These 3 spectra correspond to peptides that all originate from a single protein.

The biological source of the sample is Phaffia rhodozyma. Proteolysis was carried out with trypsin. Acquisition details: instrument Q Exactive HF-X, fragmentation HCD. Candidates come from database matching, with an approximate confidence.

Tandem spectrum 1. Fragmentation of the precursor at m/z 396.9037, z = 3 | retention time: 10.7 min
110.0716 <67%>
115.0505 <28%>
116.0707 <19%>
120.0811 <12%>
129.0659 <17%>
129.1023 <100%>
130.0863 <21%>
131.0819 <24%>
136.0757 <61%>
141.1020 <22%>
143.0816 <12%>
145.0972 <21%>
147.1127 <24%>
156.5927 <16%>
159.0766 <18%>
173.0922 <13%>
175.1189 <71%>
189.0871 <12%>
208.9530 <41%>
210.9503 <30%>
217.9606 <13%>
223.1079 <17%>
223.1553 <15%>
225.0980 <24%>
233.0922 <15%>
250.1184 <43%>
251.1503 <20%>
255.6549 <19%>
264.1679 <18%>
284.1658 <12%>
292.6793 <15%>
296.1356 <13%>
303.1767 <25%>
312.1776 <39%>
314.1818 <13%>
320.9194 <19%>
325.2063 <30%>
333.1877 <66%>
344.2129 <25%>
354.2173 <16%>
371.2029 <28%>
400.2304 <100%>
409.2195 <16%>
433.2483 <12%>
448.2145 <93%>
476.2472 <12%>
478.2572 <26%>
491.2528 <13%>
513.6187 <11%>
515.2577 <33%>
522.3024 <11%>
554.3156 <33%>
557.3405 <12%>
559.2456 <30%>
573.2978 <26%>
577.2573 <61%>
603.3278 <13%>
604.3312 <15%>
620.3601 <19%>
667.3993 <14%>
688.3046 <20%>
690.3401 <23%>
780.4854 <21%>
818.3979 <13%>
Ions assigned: 175.12 = y1 +R, 312.18 = y2 +H, 156.59 = y2²⁺, 554.32 = y3 +K(+114.04), 667.40 = y4 +I, 780.49 = y5 +L, 344.21 = y7³⁺ +HL, 159.08 = b2 +AS, 296.14 = b3 +H, 409.22 = b4 +L, 522.30 = b5 +L, 131.08 = a2, 110.07 = immonium H
Assignment: ASHLLIK(+114.04)HR (99%)

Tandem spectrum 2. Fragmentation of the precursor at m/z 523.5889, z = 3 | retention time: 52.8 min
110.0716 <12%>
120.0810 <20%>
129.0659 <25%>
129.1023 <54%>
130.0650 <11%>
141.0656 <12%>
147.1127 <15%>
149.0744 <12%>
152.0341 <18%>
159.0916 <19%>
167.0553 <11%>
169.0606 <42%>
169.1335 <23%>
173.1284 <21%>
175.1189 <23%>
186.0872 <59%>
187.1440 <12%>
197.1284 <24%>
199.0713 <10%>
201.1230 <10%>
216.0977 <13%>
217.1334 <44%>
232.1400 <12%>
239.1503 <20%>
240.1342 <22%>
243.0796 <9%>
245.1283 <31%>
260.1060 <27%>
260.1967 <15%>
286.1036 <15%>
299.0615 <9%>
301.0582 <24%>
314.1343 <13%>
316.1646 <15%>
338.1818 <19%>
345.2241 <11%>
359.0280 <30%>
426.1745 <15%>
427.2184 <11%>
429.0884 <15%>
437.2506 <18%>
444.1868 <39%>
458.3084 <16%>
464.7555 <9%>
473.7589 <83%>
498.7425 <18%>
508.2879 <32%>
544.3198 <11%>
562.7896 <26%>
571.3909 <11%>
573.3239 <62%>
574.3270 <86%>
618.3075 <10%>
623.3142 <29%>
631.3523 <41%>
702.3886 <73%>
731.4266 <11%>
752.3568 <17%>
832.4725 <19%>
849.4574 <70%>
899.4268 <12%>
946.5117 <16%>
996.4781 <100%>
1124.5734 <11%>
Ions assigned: 175.12 = y1 +R, 338.18 = y2 +Y, 437.25 = y3 +V, 508.29 = y4 +A, 623.31 = y5 +D, 752.36 = y6 +E, 899.43 = y7 +F, 996.48 = y8 +P, 498.74 = y8²⁺, 1124.57 = y9 +K, 562.79 = y9²⁺, 186.09 = b2 +GQ, 618.31 = y10-NH3²⁺, 169.06 = b2-NH3, 120.08 = immonium F
Assignment: GQMQKPFEDAVYR (99%)
Probably mixed in: TNTC(+57.02)ILLGR (2+, m/z 524.28): 216.10 = b2, 232.14 = y2, 345.22 = y3, 458.31 = y4, 571.39 = y5, 731.43 = y6, 832.47 = y7, 946.51 = y8

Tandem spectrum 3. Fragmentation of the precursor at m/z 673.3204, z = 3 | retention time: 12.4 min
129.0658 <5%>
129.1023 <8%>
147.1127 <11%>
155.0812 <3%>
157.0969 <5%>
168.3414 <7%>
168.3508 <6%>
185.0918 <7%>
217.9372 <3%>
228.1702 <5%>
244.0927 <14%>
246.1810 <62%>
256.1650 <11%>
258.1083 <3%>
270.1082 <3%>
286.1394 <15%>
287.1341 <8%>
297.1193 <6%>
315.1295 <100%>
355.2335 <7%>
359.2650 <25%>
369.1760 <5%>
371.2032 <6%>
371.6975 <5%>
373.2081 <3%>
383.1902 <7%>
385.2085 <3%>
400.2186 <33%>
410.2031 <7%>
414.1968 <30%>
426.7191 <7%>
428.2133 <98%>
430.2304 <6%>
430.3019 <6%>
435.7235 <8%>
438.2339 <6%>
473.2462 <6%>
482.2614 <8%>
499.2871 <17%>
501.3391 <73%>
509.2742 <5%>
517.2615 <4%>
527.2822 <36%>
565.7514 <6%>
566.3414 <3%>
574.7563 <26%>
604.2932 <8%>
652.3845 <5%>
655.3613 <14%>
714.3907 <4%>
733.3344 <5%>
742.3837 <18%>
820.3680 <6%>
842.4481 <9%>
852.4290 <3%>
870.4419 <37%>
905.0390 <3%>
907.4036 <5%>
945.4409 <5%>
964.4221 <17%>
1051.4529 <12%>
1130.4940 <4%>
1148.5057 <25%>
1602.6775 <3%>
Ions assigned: 147.11 = y1 +K, 373.21 = y3 +PE, 430.23 = y4 +G, 517.26 = y5 +S, 604.29 = y6 +S, 733.33 = y7 +E, 820.37 = y8 +S, 907.40 = y9 +S, 964.42 = y10 +G, 1051.45 = y11 +S, 1148.51 = y12 +P, 574.76 = y12²⁺, 945.44 = y19²⁺, 129.07 = b2 +GA, 473.25 = b5 +TSR, 742.38 = b8 +PTA, 371.70 = b8²⁺, 870.44 = b9 +Q, 435.72 = b9²⁺, 129.10 = y1-H2O, 1130.49 = y12-H2O, 565.75 = y12-H2O²⁺, 852.43 = b9-H2O, 426.72 = b9-H2O²⁺, 714.39 = a8, 842.45 = a9
Assignment: GATSRPTAQPSGSSESSGPEK (99%)

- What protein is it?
  Peptidyl-prolyl cis-trans isomerase (A0A0F7SGR6).

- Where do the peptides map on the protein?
  GATSRPTAQPSGSSESSGPEK (53-73), ASHLLIKHR (76-84), GQMQKPFEDAVYR (147-159).

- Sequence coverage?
  They account for 43 of the protein's 182 residues (24%).